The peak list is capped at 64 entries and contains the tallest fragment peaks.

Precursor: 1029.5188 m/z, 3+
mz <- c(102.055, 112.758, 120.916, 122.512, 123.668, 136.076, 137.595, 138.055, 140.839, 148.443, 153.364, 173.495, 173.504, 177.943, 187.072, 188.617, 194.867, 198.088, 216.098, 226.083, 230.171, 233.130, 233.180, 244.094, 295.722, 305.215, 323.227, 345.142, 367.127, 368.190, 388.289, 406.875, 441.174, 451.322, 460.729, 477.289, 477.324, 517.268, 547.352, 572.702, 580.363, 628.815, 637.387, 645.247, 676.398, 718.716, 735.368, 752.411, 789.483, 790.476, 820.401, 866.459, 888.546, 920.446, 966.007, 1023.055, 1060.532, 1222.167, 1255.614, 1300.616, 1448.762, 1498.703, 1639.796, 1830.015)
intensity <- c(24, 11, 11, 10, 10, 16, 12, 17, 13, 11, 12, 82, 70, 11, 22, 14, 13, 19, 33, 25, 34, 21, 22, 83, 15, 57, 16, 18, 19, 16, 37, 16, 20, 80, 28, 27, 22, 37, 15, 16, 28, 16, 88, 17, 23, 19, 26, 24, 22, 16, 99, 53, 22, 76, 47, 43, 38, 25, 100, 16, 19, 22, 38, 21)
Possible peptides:
1. NETGGGEGIEVLK[TMTpro]NEPYENDGEK[TMTpro] [very high]
Precursor mass error: +0.3 ppm; Explained intensity: 40%; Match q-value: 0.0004; Protein match: Phosphatidylinositol transfer protein beta isoform (Pitpnb, P53811); Taxon: Mus musculus
Ion assignments:
mz,ion
102.055,imm(E)
136.076,imm(Y)
216.098,a2
226.083,b2-H2O
244.094,b2
305.215,tag ion
345.142,b3
441.174,b5-H2O
451.322,y1
580.363,y2
637.387,y3
645.247,b7
676.398,int(K[TMTpro]NE)
752.411,y4
789.483,int(LK[TMTpro]NE)
866.459,y5
966.007,y11^2+
1255.614,y8
1498.703,y10

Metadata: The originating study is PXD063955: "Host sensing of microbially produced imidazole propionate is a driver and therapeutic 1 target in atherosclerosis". organism=Mus musculus. Digest: trypsin. Spectra were acquired by HCD fragmentation; the instrument was Orbitrap Fusion.